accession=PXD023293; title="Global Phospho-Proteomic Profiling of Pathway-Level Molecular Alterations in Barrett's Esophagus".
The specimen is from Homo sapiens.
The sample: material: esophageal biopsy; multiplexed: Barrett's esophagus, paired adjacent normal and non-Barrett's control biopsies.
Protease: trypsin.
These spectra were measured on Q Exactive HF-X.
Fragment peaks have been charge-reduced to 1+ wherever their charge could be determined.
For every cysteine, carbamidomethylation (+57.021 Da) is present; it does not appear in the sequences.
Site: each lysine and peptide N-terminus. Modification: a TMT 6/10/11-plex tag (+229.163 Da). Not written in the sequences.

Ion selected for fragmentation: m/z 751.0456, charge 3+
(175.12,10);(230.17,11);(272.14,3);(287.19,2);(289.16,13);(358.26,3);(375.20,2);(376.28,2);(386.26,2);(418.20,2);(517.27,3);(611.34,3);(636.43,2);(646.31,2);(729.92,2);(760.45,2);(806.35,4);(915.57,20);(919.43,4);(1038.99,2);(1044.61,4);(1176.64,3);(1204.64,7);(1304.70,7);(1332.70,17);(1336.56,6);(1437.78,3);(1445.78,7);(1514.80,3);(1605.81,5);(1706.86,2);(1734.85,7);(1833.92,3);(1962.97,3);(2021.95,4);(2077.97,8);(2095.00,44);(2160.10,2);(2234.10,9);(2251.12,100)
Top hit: GVKGDECQLCEVENR
Estimated probability: 99%
Also possible: none
Elemental formula: C86[13C]8H157N25[15N]2O32S2; Share of listed intensity explained: 74%; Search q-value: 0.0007; Source protein: Attractin (ATRN, O75882); Location: 1131-1145; Protein's organism: Homo sapiens; Neutral mass: 2250.115 Da
Peaks accounted for:
- y_1, 175.12
- tag ion, 230.17
- y_2-17, 272.14
- b_1, 287.19
- y_2, 289.16
- a_2, 358.26
- b_2, 386.26
- y_3, 418.20
- y_4, 517.27
- y_5, 646.31
- y_6, 806.35
- b_5, 915.57
- y_7, 919.43
- b_6, 1044.61
- a_7, 1176.64
- b_7, 1204.64
- a_8, 1304.70
- b_8, 1332.70
- y_10, 1336.56
- b_9, 1445.78
- b_10, 1605.81
- a_11, 1706.86
- b_11, 1734.85
- b_12, 1833.92
- b_13, 1962.97
- prec, 2251.12